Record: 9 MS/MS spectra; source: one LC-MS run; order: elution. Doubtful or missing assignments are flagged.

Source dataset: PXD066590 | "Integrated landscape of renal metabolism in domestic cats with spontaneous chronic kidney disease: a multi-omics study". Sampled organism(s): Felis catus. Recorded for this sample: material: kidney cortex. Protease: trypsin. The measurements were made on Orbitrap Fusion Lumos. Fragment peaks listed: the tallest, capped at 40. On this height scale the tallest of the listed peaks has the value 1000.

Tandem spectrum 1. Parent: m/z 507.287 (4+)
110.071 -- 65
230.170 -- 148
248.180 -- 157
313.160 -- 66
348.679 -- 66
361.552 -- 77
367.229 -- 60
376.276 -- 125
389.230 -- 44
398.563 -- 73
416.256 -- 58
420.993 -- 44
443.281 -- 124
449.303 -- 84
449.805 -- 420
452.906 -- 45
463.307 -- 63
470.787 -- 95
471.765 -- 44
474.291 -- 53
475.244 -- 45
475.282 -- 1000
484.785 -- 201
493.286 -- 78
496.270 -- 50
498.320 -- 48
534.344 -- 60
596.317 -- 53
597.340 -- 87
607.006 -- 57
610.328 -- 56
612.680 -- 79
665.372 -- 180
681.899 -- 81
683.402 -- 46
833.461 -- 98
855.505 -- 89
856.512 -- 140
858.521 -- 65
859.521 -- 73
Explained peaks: 665.372 [y7], 833.461 [y9], 496.270 [y15+++], 416.256 [b6++], 484.785 [b7++], 597.340 [b9++], 398.563 [b9+++], 110.071 [immonium H], 230.170 [whole tag]
Proposed sequence: (tmt)-GRPPPPHPQPAPGPAAPR
Match confidence: fairly high, 90%
Modifications: a TMT 6/10/11-plex tag on the N-terminus
Monoisotopic mass: 2025.1224 Da
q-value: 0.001
Species: Felis catus

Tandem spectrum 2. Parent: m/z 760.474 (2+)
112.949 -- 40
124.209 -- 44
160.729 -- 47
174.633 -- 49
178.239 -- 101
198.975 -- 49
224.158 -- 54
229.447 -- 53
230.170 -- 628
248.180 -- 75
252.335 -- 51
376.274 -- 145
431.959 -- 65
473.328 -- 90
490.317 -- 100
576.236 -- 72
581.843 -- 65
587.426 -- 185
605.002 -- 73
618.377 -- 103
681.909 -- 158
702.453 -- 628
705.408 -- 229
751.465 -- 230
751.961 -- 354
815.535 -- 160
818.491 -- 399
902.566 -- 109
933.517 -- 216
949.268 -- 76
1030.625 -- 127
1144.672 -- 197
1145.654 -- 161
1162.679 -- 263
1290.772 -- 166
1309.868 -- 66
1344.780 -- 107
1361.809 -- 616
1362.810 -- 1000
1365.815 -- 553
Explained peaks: 376.274 [y1], 490.317 [y2], 618.377 [y3], 705.408 [y4], 818.491 [y5], 933.517 [y6], 587.426 [b1], 702.453 [b2], 815.535 [b3], 902.566 [b4], 1030.625 [b5], 1144.672 [b6], 751.465 [precursor-H2O++], 751.961 [precursor-NH3++], 230.170 [whole tag]
Proposed sequence: (tmt)-K(tmt)DISQNK(tmt)
Match confidence: high, 99%
Modifications: a TMT 6/10/11-plex tag on the N-terminus, a TMT 6/10/11-plex tag on K1 and a TMT 6/10/11-plex tag on K7
Monoisotopic mass: 1518.9338 Da
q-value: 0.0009
Species: Felis catus

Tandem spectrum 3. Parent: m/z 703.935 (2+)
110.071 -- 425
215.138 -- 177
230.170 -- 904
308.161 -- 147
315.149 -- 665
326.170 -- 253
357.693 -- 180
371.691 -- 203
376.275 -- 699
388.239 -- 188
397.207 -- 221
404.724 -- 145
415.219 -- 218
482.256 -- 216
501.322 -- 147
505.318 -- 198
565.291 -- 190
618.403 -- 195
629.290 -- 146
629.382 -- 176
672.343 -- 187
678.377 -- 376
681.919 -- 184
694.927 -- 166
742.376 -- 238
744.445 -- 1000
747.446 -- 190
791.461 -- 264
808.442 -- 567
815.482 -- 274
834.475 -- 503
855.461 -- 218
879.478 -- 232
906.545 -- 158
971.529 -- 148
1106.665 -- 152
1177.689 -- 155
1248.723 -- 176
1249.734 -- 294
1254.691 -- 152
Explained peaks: 376.275 [y1], 906.545 [y6], 1106.665 [y8], 388.239 [b2], 501.322 [b3], 629.382 [b4], 694.927 [precursor-H2O++], 230.170 [whole tag]
Proposed sequence: (tmt)-ASLQSTTLK(tmt)
Match confidence: fairly high, 90%
Modifications: a TMT 6/10/11-plex tag on the N-terminus and a TMT 6/10/11-plex tag on K9
Monoisotopic mass: 1405.8546 Da
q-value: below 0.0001
Species: Felis catus
Likely interfering peptide: (tmt)-DHM(ox)LIPVSHSELEK(tmt)/3 at m/z 703.72, with 482.256 [b2], 505.318 [y2], 618.403 [y3], 629.290 [b3], 742.376 [b4], 747.446 [y4], 834.475 [y5], 855.461 [b5], 971.529 [y6], 1254.691 [y9]

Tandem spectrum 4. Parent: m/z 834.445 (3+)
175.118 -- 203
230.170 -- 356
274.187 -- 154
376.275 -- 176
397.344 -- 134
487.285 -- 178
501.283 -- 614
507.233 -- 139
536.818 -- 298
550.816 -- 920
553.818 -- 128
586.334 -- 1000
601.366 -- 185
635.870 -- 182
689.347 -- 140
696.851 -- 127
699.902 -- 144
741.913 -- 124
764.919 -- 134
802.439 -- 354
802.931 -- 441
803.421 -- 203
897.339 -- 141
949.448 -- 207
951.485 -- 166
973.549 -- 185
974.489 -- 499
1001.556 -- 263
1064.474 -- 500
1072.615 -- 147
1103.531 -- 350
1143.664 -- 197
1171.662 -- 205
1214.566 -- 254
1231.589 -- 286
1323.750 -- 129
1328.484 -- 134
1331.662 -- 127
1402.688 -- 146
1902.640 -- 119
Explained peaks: 175.118 [y1], 274.187 [y2], 601.366 [y5], 803.421 [y7], 974.489 [y9], 1103.531 [y10], 1231.589 [y11], 1001.556 [b8], 501.283 [b8++], 550.816 [b9++], 1171.662 [b10], 586.334 [b10++], 635.870 [b11++], 699.902 [b12++], 1214.566 [y11-NH3], 1143.664 [a10], 230.170 [whole tag]
Proposed sequence: (tmt)-DRGTGLTAVAVQEGNSDVVEVR
Match confidence: fairly high, 90%
Modifications: a TMT 6/10/11-plex tag on the N-terminus
Monoisotopic mass: 2500.3084 Da
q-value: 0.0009
Species: Felis catus

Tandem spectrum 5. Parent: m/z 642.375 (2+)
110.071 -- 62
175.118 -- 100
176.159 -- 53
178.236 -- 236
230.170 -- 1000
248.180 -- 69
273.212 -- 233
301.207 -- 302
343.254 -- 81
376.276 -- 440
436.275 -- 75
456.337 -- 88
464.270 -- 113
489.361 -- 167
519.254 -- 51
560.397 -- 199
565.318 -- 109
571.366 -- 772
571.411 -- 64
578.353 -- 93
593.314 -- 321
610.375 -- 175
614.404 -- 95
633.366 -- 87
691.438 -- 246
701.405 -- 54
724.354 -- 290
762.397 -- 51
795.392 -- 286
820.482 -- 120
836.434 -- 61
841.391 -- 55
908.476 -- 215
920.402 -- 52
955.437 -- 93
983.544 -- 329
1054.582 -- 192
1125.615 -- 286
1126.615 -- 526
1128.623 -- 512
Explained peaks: 376.276 [y1], 489.361 [y2], 560.397 [y3], 691.438 [y4], 820.482 [y5], 983.544 [y6], 301.207 [b1], 464.270 [b2], 593.314 [b3], 724.354 [b4], 795.392 [b5], 908.476 [b6], 273.212 [a1], 436.275 [a2], 565.318 [a3], 633.366 [precursor-H2O++], 230.170 [whole tag]
Proposed sequence: (tmt)-AYEMALK(tmt)
Match confidence: high, 99%
Modifications: a TMT 6/10/11-plex tag on the N-terminus and a TMT 6/10/11-plex tag on K7
Monoisotopic mass: 1282.7361 Da
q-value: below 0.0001
Species: Felis catus

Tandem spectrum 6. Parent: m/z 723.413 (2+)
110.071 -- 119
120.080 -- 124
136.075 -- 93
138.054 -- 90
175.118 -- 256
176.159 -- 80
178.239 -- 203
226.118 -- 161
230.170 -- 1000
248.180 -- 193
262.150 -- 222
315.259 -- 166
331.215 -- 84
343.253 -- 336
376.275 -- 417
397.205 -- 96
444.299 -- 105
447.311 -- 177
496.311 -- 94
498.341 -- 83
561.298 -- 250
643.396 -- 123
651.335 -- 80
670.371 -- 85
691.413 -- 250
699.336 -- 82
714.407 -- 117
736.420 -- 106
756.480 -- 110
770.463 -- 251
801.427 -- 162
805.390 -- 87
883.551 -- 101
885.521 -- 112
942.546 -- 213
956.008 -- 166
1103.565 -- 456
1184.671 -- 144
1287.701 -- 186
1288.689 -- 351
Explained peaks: 175.118 [y1], 262.150 [y2], 561.298 [y5], 1103.565 [y10], 343.253 [b1], 444.299 [b2], 643.396 [b4], 756.480 [b5], 885.521 [b6], 942.546 [b7], 1184.671 [b9], 315.259 [a1], 714.407 [precursor-H2O++], 230.170 [whole tag]
Proposed sequence: (tmt)-ITAQLEGLESR
Match confidence: high, 99%
Modifications: a TMT 6/10/11-plex tag on the N-terminus
Monoisotopic mass: 1444.8088 Da
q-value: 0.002
Species: Felis catus

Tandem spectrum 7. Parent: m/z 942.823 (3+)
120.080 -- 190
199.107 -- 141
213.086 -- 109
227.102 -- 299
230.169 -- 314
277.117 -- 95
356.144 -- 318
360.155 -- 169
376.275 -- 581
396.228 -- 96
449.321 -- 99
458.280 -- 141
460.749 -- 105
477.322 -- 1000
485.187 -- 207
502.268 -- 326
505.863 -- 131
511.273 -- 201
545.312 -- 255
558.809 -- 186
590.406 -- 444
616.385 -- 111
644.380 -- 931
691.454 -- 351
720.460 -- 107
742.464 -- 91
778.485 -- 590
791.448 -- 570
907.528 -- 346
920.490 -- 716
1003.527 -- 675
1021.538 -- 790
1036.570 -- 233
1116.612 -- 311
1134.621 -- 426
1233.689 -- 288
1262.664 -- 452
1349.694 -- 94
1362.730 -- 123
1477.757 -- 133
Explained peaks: 376.275 [y1], 477.322 [y2], 590.406 [y3], 691.454 [y4], 778.485 [y5], 907.528 [y6], 1036.570 [y7], 1262.664 [y9], 1349.694 [y10], 458.280 [b2], 545.312 [b3], 644.380 [b4], 791.448 [b5], 920.490 [b6], 1021.538 [b7], 1134.621 [b8], 1233.689 [b9], 1362.730 [b10], 1477.757 [b11], 1003.527 [b7-H2O], 1116.612 [b8-H2O], 616.385 [a4], 199.107 [int(PE-CO)], 227.102 [int(PE)], 277.117 [int(FE)], 356.144 [int(PEE)], 485.187 [int(PEEE)], 120.080 [immonium F], 230.169 [whole tag]
Proposed sequence: (tmt)-VESVFETLVEDSPEEESTLTK(tmt)
Match confidence: high, 99%
Modifications: a TMT 6/10/11-plex tag on the N-terminus and a TMT 6/10/11-plex tag on K21
Monoisotopic mass: 2825.4476 Da
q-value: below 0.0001
Species: Felis catus

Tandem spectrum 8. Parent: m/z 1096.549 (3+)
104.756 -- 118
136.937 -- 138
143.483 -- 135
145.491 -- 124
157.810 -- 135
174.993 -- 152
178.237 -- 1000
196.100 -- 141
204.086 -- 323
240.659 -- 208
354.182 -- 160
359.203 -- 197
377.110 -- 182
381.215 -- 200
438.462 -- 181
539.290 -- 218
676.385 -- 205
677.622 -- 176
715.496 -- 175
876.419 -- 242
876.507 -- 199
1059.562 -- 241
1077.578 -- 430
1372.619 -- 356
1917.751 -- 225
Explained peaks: 359.203 [y3], 876.419 [y8], 1372.619 [y12], 676.385 [b4], 876.507 [b6], 1077.578 [b8], 1059.562 [b8-H2O]
Proposed sequence: (tmt)-GFLEISNSPLSEEAVLGFEYGMSIESPR
Match confidence: low, 60%
Competing matches: anything else, low, 40%

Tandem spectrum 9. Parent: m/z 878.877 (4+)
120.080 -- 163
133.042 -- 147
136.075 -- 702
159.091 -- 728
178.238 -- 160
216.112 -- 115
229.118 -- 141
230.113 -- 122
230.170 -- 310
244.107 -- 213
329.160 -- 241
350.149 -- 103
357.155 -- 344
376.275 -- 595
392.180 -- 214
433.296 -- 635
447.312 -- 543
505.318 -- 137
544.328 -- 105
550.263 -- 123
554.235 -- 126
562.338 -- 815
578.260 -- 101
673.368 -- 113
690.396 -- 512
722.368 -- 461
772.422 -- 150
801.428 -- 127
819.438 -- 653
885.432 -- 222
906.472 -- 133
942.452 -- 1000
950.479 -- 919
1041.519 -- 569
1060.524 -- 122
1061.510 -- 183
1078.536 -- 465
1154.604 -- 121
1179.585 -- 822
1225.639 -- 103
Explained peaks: 376.275 [y1], 447.312 [y2], 562.338 [y3], 722.368 [y4], 885.432 [y5], 942.452 [y6], 1041.519 [y7], 1154.604 [y8], 1225.639 [y9], 357.155 [b3], 544.328 [y3-H2O], 554.235 [b5-H2O], 329.160 [a3], 216.112 [int(GW-CO)], 244.107 [int(GW)], 133.042 [immonium C(cam)], 136.075 [immonium Y], 159.091 [immonium W], 230.170 [whole tag]
Proposed sequence: (ac)-AGWQSYVDNLMC(cam)DGC(cam)C(cam)QEAAIVGYC(cam)DAK(tmt)
Match confidence: fairly high, 90%
Modifications: acetylation on the N-terminus, carbamidomethylation on C12, carbamidomethylation on C15, carbamidomethylation on C16, carbamidomethylation on C25 and a TMT 6/10/11-plex tag on K28
Monoisotopic mass: 3511.4814 Da
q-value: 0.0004
Species: Felis catus